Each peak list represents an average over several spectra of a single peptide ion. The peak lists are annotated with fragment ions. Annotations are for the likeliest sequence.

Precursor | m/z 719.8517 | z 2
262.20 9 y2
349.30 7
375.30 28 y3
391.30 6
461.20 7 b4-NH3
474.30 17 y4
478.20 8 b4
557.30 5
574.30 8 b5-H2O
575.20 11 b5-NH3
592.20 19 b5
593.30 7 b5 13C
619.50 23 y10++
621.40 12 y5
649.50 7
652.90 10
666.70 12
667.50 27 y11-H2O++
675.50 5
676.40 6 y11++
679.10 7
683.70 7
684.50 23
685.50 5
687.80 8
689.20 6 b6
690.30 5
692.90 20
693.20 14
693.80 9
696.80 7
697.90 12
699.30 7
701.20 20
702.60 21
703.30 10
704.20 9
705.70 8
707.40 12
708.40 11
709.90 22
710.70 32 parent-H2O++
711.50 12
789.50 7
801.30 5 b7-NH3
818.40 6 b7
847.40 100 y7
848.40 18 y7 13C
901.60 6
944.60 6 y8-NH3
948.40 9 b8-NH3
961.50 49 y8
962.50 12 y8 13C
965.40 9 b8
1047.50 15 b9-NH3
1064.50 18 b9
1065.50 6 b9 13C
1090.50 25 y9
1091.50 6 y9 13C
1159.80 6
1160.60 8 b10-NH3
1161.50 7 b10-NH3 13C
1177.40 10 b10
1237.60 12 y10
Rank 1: SNFENPEFVLSR (99%)
Mods: none; Chemical formula: C64H95N17O21; Intensity explained: 63%; Backbone bonds with an ion: 10 of 11; Protein's organism: Schizosaccharomyces pombe

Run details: Taxon: Schizosaccharomyces pombe. Precursor fragmentation: CID. MS2 resolution: low (0.5 m/z tolerance).